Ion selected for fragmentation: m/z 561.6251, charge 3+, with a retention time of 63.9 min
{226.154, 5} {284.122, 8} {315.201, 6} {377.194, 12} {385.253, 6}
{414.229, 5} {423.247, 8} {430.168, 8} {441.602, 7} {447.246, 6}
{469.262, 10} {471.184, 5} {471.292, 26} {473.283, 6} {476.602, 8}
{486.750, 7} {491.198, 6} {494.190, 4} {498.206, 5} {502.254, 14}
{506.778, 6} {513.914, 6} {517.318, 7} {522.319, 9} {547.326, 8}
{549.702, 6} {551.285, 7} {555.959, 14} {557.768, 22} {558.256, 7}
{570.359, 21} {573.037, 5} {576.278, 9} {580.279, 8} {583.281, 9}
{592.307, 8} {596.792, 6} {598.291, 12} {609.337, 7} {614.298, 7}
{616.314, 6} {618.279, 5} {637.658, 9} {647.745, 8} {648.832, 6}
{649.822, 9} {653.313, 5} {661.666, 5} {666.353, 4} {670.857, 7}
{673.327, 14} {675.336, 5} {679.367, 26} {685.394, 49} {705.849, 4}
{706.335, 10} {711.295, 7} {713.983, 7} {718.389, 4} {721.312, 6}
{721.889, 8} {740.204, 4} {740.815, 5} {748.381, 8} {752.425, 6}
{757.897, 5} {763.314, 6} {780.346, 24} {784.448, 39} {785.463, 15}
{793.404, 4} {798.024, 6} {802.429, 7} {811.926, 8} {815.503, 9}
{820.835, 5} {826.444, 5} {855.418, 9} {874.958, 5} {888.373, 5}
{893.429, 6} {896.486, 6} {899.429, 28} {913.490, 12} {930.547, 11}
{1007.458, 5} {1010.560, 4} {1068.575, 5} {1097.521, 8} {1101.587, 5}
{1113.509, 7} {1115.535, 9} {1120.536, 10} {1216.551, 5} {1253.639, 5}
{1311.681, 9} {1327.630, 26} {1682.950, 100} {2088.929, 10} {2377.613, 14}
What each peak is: 471.292 -> y4, 570.359 -> y5, 685.394 -> y6, 784.448 -> y7, 913.490 -> y8, 1010.560 -> y9, 1253.639 -> y12, 793.404 -> y15^2+, 616.314 -> b6, 673.327 -> b7, 899.429 -> b9, 1113.509 -> b11, 226.154 -> y2-18, 896.486 -> y8-17, 469.262 -> b5-18, 598.291 -> b6-18, 555.959 -> prec-17^3+, 284.122 -> int(EGP)
Possible identities:
#1 PGFKGEGPEVDVNLPK [firm]
Formula: C76H119N19O24; Mass error: -8.3 ppm; Explained intensity: 27%; Observed mass: 1681.853 Da; Peptide ends: one end was not made by the enzyme

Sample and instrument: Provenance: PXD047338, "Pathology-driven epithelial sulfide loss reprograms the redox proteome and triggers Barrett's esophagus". Sample organism: Homo sapiens. Sample conditions: material: esophageal biopsy. Proteolysis: trypsin. Instrument used: timsTOF Pro 2.